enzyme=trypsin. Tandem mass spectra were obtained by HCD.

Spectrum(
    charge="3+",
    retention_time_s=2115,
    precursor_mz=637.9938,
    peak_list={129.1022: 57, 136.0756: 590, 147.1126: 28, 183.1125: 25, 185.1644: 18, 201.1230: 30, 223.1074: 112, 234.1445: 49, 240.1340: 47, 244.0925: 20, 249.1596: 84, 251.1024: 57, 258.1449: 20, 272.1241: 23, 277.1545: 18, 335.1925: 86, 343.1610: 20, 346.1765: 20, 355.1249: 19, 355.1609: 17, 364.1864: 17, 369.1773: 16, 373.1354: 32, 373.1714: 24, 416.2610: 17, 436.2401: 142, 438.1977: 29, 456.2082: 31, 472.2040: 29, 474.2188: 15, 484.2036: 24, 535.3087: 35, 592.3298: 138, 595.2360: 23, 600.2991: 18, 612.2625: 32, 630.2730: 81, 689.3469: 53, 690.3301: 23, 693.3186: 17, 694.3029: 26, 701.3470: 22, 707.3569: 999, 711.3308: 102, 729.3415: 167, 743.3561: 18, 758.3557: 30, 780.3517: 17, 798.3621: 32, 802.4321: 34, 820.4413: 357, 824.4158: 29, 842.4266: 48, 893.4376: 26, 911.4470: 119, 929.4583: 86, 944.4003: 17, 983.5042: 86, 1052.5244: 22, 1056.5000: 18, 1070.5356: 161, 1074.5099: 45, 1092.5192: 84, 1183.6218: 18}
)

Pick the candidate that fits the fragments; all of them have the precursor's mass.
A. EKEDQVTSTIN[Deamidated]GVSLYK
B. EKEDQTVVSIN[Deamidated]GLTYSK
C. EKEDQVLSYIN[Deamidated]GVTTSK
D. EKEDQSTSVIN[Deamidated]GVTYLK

Candidate C, EKEDQVLSYIN[Deamidated]GVTTSK.

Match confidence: almost certain, 99%
Ions assigned:
y7 707.3569
imm(Y) 136.0756
y8 820.4413
b6 729.3415
y10 1070.5356
y4 436.2401
y6 592.3298
b8-H2O 911.4470
internal-SY-CO 223.1074
b6-H2O 711.3308
y3 335.1925
y9 983.5042
b8 929.4583
b9 1092.5192
internal-YI-CO 249.1596
b5 630.2730
internal-SY 251.1024
y1-H2O 129.1022
y7-H2O 689.3469
y2 234.1445
b7 842.4266
b2-H2O 240.1340
b9-H2O 1074.5099
y5 535.3087
y8-H2O 802.4321
b5-H2O 612.2625
internal-EDQ 373.1354
internal-LS 201.1230
b7-H2O 824.4158
internal-EDQV 472.2040
y1 147.1126
internal-LS-H2O 183.1125
b4-H2O 484.2036
internal-KED 373.1714
y7-NH3 690.3301
internal-N[Deamidated]GV 272.1241
a6 701.3470
y10-H2O 1052.5244
internal-DQV 343.1610
b2 258.1449
internal-LSY-H2O 346.1765
internal-DQ 244.0925
internal-EDQ-H2O 355.1249
internal-YI 277.1545
y11 1183.6218
internal-LSY 364.1864
internal-KED-H2O 355.1609
b3-H2O 369.1773